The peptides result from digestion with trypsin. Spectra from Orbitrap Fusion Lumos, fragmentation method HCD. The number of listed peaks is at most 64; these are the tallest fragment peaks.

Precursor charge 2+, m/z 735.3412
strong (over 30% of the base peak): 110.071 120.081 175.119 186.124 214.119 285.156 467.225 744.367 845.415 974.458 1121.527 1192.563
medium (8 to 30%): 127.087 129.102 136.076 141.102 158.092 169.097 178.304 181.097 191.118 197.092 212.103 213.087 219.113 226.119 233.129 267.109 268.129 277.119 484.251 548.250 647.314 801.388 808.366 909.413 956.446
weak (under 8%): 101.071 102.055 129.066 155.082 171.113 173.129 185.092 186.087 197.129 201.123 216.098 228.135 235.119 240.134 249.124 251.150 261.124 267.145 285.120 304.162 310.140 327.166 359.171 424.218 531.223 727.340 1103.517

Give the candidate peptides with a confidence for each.
NVAFETPYPM[Oxidation]ER
Estimated confidence: 99%

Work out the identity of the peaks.
186.124 a(2)
744.367 y(6)-CH4SO
214.119 b(2)
1192.563 y(10)-CH4SO
175.119 y(1)
1121.527 y(9)-CH4SO
845.415 y(7)-CH4SO
974.458 y(8)-CH4SO
285.156 b(3)
120.081 F immonium
484.251 y(4)-CH4SO
136.076 Y immonium
808.366 y(6)
548.250 y(4)
268.129 b(3)-NH3
197.092 b(2)-NH3
909.413 y(7)
158.092 y(1)-NH3
647.314 y(5)-CH4SO
531.223 y(4)-NH3
304.162 y(2)
267.145 b(3)-H2O
102.055 E immonium